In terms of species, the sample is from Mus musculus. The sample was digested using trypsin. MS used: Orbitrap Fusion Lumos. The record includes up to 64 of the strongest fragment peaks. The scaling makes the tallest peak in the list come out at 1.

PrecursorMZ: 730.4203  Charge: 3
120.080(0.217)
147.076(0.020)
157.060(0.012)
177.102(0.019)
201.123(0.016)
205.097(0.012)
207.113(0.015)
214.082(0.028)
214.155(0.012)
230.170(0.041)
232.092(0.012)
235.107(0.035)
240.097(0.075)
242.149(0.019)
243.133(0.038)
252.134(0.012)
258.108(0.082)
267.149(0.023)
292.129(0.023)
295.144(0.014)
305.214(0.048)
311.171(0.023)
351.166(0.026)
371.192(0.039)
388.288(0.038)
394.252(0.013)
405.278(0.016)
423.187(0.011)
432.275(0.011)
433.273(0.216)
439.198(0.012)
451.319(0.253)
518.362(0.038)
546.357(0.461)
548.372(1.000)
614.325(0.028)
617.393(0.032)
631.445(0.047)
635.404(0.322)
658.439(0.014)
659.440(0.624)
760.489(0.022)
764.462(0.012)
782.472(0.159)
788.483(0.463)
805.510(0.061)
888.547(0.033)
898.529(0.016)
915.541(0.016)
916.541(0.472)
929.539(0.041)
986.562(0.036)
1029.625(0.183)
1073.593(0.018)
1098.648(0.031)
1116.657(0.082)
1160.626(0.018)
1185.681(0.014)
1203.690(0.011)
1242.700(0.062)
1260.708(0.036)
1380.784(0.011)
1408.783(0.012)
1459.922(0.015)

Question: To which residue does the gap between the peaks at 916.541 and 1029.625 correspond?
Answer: Here the gap is 113.084, a match for leucine or isoleucine (L/I) with its residue mass of 113.084.

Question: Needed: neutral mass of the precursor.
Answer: Mass (neutral) 2188.239 Da, computed as (m/z − 1.00728) × 3.

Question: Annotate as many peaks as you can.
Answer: y2 at 548.372, b3 at 659.440, b5 at 916.541, b4 at 788.483, b2 at 546.357, y3 at 635.404, y1 at 451.319, Imm-F at 120.080, b1 at 433.273, b6 at 1029.625, y4 at 782.472, internal EQ at 258.108, b7 at 1116.657, internal EQ-H2O at 240.097, b9-H2O at 1242.700, whole tag at 305.214, a3 at 631.445, y5 at 929.539, internal IEQ at 371.192, a2 at 518.362, internal IE at 243.133, y6 at 986.562, b9 at 1260.708, internal FS at 235.107, a5 at 888.547, y3-H2O at 617.393, b7-H2O at 1098.648, internal SSG-H2O at 214.082, internal SGF at 292.129, internal FF-CO at 267.149, a4 at 760.489, internal QL at 242.149, internal GF-CO at 177.102, y8 at 1160.626, y7 at 1073.593, a1 at 405.278, internal LS at 201.123, b5-H2O at 898.529, internal FS-CO at 207.113, internal FF at 295.144, b8-H2O at 1185.681, internal QL-CO at 214.155, y4-H2O at 764.462, internal SSG at 232.092, internal SGFF at 439.198, internal GF at 205.097, b8 at 1203.690

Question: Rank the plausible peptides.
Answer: [TMTpro]-QIIEQLSSGFFSPK[TMTpro]
P(correct): 0.99
Lower-ranked matches: none in contention

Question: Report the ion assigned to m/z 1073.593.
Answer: The ion observed at m/z 1073.593 is y7. It represents the last 7 residues (SGFFSPK), charge 1+.

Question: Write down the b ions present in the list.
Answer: b1, b2, b3, b4, b5, b6, b7, b8 and b9.

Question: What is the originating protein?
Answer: Glycogen phosphorylase, muscle form (Pygm, Q9WUB3), residues 741 to 754; number of other genes with the same peptide: 1.